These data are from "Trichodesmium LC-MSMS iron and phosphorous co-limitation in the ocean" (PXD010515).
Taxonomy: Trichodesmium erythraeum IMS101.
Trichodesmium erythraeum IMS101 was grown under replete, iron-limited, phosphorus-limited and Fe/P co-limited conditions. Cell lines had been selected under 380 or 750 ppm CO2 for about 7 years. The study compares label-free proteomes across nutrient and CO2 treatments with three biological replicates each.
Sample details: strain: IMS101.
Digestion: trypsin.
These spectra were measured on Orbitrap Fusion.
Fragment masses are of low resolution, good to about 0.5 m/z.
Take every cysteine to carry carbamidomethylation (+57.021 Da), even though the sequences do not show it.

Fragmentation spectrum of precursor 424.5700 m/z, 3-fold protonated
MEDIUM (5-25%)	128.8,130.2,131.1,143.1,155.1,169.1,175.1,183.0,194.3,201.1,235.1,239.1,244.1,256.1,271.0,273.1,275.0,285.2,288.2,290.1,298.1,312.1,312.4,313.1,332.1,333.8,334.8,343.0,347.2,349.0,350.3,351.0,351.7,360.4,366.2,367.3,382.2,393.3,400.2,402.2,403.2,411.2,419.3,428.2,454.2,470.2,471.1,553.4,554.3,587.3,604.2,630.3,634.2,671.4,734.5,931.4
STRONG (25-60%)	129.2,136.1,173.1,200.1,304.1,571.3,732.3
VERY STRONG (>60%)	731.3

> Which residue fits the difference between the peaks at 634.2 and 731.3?
They sit 97.1 apart, and that matches proline (P) (residue mass 97.1).

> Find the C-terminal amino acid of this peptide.
Arginine (R).

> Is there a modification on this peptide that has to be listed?
No, none to report.

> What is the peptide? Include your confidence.
IQVSLPSKDER
How sure: high

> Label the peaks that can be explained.
731.3: y6
571.3: y10-NH3++ or y10-H2O++
732.3: y6 M+1
304.1: y2
175.1: y1
634.2: y5
428.2: b4
366.2: y6++
931.4: y8
419.3: y3
271.0: b5++

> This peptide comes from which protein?
ATPase AAA-2 (Tery_3151, Q10ZP3), residues 189 to 199.

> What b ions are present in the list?
b4 and b5.

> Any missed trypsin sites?
1; cleavage was missed after K8.

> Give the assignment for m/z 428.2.
Identity of m/z 428.2: b4 - the first 4 residues (IQVS), charge 1+.